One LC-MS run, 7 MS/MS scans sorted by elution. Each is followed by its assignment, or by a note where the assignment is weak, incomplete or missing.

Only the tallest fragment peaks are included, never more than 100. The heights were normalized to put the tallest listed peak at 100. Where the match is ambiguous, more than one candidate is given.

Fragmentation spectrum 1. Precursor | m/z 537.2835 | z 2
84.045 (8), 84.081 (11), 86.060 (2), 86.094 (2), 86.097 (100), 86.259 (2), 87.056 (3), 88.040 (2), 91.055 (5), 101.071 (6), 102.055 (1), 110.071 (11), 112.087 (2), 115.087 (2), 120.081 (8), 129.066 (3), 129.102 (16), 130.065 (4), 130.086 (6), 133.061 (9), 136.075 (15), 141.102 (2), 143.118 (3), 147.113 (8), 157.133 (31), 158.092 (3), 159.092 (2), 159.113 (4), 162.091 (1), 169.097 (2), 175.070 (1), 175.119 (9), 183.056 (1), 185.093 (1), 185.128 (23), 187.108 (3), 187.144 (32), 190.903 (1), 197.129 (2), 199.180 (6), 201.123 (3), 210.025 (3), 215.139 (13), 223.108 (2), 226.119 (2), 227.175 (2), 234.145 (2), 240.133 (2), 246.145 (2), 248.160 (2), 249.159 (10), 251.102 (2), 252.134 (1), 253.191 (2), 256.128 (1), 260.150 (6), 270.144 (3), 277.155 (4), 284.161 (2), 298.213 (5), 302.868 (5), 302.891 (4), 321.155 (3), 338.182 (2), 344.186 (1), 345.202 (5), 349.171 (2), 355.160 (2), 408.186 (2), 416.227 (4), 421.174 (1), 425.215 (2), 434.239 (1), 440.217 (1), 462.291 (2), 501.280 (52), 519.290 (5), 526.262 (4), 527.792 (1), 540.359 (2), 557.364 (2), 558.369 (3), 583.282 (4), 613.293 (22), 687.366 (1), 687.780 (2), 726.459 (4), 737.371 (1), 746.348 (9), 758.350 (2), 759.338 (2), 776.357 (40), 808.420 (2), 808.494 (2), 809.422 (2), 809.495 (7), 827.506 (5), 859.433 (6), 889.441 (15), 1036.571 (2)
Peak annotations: y1 +R = 175.119, y2 +Y = 338.182, y3 +S = 425.215, y4 +T = 526.262, y5 +S = 613.293, y6 +Y = 776.357, y7 +I = 889.441, b2 +AL = 185.128, b3 +I = 298.213, y1-NH3 = 158.092, y2-NH3 = 321.155, y3-NH3 = 408.186, y6-H2O = 758.350, y6-NH3 = 759.338, a2 = 157.133, int(LI-CO) = 199.180, int(YS-CO) = 223.108, int(LI) = 227.175, int(IY-CO) = 249.159, int(YS) = 251.102, int(IY) = 277.155, immonium L/I = 86.097, immonium R-NH3 = 112.087, immonium Y = 136.075
Rank 1: ALIYSTSYR
Confidence: 0.75
Alternatives: none close
Observed mass: 1072.552 Da

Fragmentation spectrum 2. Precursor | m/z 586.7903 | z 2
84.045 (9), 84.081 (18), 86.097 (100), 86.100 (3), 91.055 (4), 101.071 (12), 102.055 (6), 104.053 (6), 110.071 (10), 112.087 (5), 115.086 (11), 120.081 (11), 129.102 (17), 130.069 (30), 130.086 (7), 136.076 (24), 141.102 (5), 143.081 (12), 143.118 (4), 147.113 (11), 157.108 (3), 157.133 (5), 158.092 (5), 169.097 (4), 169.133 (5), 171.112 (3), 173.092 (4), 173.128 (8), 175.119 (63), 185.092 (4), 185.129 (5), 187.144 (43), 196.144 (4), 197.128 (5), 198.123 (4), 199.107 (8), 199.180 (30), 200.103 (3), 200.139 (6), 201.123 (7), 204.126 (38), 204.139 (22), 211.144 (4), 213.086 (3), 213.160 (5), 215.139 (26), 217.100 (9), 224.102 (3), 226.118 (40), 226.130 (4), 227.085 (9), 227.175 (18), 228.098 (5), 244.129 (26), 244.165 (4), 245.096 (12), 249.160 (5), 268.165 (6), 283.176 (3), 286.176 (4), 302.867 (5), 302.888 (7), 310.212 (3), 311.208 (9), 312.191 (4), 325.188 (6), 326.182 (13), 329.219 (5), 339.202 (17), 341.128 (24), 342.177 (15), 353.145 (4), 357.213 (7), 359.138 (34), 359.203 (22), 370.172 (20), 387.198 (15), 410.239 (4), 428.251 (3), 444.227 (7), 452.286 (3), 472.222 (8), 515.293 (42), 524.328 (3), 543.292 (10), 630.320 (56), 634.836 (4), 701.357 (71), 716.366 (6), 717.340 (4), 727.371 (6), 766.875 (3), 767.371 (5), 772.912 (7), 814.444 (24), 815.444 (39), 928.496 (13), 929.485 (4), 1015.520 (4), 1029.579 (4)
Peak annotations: y1 +R = 175.119, y3 +PD = 387.198, y5 +GV = 543.292, y6 +S = 630.320, y7 +A = 701.357, y8 +L = 814.444, y10 +SN = 1015.520, b2 +[+26.0157]-MS = 245.096, b3 +N = 359.138, b4 +L = 472.222, y1-H2O = 157.108, y1-NH3 = 158.092, y3-NH3 = 370.172, y7-H2O++ = 342.177, b2-H2O = 227.085, b3-H2O = 341.128, a1 = 130.069, a2 = 217.100, a4 = 444.227, int(LA-CO) = 157.133, int(VP-CO) = 169.133, int(PD-CO) = 185.092, int(LA) = 185.129, int(VP) = 197.128, int(PD) = 213.086, int(SGV-H2O) = 226.118, int(SGV) = 244.129, immonium L/I = 86.097, immonium M = 104.053, immonium R-NH3 = 112.087
Rank 1: [+26.0157]-MSNLASGVPDR
Confidence: 0.85
Alternatives: none close
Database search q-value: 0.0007
Observed mass: 1171.566 Da

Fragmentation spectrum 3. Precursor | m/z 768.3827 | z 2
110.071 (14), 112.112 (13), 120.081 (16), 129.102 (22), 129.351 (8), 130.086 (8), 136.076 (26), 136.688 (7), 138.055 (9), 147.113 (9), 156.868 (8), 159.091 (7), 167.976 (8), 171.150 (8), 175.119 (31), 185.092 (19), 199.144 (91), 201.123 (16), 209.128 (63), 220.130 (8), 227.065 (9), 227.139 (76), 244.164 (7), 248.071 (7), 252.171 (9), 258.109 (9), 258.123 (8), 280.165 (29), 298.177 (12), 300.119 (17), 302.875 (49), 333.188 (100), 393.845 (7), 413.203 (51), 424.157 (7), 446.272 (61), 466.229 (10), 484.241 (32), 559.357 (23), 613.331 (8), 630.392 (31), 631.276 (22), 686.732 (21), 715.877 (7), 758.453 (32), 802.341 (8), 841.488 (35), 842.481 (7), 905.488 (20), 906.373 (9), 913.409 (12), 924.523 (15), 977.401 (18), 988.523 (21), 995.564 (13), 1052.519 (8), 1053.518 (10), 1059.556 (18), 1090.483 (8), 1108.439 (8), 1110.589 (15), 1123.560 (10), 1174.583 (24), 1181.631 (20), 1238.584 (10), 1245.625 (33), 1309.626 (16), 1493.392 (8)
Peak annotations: nothing assigned
Rank 1: no reliable match
Observed mass: 1534.751 Da

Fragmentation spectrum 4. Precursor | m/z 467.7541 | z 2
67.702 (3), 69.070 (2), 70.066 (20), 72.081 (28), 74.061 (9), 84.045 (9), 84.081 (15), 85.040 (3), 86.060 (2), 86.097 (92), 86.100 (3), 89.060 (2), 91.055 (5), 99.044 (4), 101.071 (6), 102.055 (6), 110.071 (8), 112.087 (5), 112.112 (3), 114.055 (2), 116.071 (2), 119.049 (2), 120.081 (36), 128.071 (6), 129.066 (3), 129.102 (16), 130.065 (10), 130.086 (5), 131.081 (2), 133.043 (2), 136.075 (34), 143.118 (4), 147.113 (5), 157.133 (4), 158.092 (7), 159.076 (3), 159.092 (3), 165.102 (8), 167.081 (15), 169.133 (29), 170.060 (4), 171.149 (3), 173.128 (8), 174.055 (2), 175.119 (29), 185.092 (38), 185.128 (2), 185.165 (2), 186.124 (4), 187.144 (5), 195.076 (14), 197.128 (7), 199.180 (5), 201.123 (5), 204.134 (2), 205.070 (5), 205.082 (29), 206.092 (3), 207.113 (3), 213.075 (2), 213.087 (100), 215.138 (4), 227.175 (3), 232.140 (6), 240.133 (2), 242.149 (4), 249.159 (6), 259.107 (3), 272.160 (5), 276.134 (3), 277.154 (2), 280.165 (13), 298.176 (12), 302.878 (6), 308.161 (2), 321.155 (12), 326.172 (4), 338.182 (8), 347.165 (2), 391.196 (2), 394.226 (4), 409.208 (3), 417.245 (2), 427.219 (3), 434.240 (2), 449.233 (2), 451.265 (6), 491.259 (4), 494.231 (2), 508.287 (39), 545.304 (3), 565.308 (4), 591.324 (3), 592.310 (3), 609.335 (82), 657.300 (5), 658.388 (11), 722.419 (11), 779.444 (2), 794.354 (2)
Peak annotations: y1 +R = 175.119, y2 +Y = 338.182, y3 +L = 451.265, y4 +G = 508.287, y5 +T = 609.335, y6 +I = 722.419, y7 +G = 779.444, b2 +[+26.0157]-EG = 213.087, b3 +I = 326.172, b4 +T = 427.219, y1-NH3 = 158.092, y2-NH3 = 321.155, y3-NH3 = 434.240, y4-NH3 = 491.259, y5-H2O = 591.324, y5-NH3 = 592.310, b2-H2O = 195.076, b3-H2O = 308.161, b4-H2O = 409.208, a1 = 128.071, a2 = 185.092, a3 = 298.176, int(TG-CO) = 131.081, int(TG) = 159.076, int(IT-CO) = 187.144, int(IT-H2O) = 197.128, int(IT) = 215.138, int(LY-CO) = 249.159, int(GIT) = 272.160, int(LY) = 277.154, immonium T = 74.061, immonium E-H2O = 84.045, immonium L/I = 86.097, immonium E = 102.055, immonium R-NH3 = 112.087, immonium Y = 136.075
Rank 1: [+26.0157]-EGITGLYR
Confidence: 0.85
Alternatives: none close
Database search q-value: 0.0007
Observed mass: 933.494 Da

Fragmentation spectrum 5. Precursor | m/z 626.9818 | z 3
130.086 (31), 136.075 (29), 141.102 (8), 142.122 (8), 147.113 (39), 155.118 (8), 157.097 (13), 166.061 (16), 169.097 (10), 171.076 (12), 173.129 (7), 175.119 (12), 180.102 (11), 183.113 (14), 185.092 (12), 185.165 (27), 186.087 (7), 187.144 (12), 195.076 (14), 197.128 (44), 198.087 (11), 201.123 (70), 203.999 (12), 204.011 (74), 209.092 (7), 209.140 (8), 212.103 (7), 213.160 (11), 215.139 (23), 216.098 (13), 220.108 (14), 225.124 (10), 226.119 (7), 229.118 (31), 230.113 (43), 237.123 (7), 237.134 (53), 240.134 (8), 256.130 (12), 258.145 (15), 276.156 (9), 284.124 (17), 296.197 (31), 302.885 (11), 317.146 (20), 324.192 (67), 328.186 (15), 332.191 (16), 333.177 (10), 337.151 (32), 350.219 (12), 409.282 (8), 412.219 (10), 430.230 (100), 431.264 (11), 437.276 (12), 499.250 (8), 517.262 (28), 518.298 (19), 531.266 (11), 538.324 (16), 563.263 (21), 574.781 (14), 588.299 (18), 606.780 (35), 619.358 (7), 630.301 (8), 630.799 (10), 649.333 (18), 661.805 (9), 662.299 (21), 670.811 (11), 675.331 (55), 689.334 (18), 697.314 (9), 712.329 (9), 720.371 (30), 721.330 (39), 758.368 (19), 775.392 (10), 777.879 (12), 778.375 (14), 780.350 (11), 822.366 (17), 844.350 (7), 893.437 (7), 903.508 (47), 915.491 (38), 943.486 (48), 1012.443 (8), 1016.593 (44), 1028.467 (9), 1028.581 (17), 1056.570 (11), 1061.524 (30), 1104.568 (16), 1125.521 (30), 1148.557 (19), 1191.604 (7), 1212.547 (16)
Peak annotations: y1 +K = 147.113, y3 +GQ = 332.191, y4 +V = 431.264, y5 +S = 518.298, y6 +M = 649.333, y7 +A = 720.371, y11 = 1104.568, y12 +S = 1191.604, b2 +DI = 229.118, b3 +V = 328.186, y1-NH3 = 130.086, y2-NH3 = 258.145, b10-H2O = 1028.467, a2 = 201.123
Rank 1: DIVMTQSPSSLAMSVGQK
Confidence: 0.99
Alternatives: none close
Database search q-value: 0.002
Observed mass: 1877.924 Da

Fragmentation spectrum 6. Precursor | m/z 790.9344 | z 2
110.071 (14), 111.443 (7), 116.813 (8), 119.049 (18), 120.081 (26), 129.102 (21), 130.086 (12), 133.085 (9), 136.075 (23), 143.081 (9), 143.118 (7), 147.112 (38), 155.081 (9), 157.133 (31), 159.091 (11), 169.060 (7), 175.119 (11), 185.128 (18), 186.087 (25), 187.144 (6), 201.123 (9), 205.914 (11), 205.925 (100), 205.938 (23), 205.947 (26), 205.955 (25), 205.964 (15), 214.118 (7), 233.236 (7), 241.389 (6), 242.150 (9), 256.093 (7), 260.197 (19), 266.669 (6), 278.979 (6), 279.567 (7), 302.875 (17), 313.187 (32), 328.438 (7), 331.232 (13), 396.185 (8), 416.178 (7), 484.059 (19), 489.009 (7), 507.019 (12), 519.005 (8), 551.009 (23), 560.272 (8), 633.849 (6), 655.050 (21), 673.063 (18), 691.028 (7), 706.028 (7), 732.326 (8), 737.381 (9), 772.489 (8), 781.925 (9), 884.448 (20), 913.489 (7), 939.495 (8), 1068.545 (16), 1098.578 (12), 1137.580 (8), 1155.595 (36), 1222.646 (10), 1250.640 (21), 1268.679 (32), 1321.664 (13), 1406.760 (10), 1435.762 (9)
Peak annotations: y1 +K = 147.112, y2 +L = 260.197, y3 +A = 331.232, y7 = 737.381, y8 +F = 884.448, y10 +TL = 1098.578, y11 +G = 1155.595, y12 +L = 1268.679, b2 +AL = 185.128, b3 +Q = 313.187, b12 = 1250.640, b13 +A = 1321.664, y1-H2O = 129.102, y1-NH3 = 130.086, y11-H2O = 1137.580, a2 = 157.133, a12 = 1222.646, p-H2O++ = 781.925, immonium F = 120.081
Rank 1: ALQLGTLFSPAEALK with a sodium ion in place of a proton (+21.982 Da); the site is not settled
Confidence: 0.90
Alternatives: none close
Observed mass: 1579.854 Da

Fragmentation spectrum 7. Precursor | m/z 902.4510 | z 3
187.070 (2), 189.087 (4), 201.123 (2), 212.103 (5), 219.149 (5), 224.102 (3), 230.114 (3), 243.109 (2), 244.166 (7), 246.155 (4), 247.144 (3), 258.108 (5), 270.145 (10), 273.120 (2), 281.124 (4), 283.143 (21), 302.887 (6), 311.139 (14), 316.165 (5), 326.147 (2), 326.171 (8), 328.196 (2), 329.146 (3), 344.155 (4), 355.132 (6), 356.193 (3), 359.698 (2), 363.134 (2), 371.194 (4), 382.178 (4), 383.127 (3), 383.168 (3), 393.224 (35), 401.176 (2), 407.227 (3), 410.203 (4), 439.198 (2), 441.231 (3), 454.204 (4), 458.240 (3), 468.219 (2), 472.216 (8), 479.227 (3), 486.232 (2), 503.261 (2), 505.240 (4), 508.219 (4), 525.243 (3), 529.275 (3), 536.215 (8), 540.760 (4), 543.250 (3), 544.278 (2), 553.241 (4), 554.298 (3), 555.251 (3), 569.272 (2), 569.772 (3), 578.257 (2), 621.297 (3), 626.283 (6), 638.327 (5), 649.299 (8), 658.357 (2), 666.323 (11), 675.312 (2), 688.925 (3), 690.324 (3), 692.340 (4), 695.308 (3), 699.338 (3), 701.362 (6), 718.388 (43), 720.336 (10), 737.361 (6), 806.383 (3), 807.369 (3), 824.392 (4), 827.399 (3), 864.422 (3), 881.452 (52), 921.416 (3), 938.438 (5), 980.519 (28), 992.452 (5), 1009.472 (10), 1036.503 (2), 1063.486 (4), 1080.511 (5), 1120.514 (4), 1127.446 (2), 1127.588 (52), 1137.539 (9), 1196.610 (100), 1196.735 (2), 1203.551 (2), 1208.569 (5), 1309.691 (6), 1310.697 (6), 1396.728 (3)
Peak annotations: y8 = 1036.503, y9 +T = 1137.539, y9++ = 569.272, y10 +A = 1208.569, b5 = 543.250, y9-NH3 = 1120.514, b4-NH3 = 439.198, b5-H2O = 525.243, b6-H2O = 638.327, y9++ iso1 = 569.772
Rank 1: INMPSLSPAELWRATSRWDLM[+15.9949]GR as its M+2 isotope
Confidence: 0.40
Alternatives: none close
Observed mass: 2704.331 Da (M+2 peak)

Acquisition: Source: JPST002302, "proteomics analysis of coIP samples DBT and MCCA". Organism: Mus musculus. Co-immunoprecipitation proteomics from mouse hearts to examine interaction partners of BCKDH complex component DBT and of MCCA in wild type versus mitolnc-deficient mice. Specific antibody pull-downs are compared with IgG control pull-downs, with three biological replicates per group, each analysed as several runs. Sample conditions: genotype: wild type; treatment: IgG control pull-down. Enzyme: trypsin. Spectra from Q Exactive, fragmentation method HCD.